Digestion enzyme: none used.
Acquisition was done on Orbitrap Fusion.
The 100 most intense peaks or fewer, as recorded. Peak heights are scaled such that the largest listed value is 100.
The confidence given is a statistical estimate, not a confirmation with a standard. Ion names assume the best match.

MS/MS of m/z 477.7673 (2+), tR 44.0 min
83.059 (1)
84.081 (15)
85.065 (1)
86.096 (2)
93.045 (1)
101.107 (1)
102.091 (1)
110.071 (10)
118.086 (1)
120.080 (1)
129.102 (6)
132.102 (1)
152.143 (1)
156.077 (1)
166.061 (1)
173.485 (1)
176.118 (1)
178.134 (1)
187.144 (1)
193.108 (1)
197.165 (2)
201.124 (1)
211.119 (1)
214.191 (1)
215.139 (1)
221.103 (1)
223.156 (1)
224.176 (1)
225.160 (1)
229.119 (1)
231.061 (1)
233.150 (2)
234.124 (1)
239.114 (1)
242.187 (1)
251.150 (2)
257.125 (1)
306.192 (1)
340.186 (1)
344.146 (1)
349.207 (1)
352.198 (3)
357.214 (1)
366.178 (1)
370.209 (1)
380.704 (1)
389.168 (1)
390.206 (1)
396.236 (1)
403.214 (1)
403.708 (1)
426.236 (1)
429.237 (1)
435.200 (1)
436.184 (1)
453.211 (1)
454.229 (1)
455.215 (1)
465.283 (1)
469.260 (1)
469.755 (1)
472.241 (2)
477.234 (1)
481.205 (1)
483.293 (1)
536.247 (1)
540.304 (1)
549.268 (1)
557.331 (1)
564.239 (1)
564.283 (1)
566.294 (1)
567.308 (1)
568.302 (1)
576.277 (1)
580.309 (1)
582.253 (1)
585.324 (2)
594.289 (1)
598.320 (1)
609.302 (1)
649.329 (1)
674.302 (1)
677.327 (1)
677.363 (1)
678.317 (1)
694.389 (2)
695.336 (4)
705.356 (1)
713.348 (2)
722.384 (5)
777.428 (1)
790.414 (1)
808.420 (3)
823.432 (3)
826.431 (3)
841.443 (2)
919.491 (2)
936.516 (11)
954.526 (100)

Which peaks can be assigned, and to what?
immonium K-17 84.08, immonium L/I 86.10, a1 101.11, immonium H 110.07, y1 132.10, a2 214.19, y2-18 215.14, b2-18 224.18, b2-17 225.16, y2 233.15, b2 242.19, b3-17 340.19, internal LDD 344.15, y3-18 352.20, b3 357.21, internal DLH 366.18, y3 370.21, b7-18^2 403.21, b7-17^2 403.71, b4-18 454.23, b4-17 455.22, y4-18 465.28, b4 472.24, internal DDLH 481.21, y4 483.29, a5 557.33, b5-18 567.31, b5-17 568.30, y5-18 580.31, b5 585.32, y5 598.32, a6 694.39, y6-18 695.34, b6-17 705.36, y6 713.35, b6 722.38, y7-18 808.42, b7 823.43, y7 826.43, parent 954.53

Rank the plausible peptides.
{"KLDDLHTL": "secure, 99%"}

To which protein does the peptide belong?
Golgi-associated PDZ and coiled-coil motif-containing protein (GOPC, Q9HD26), residues 449 to 456.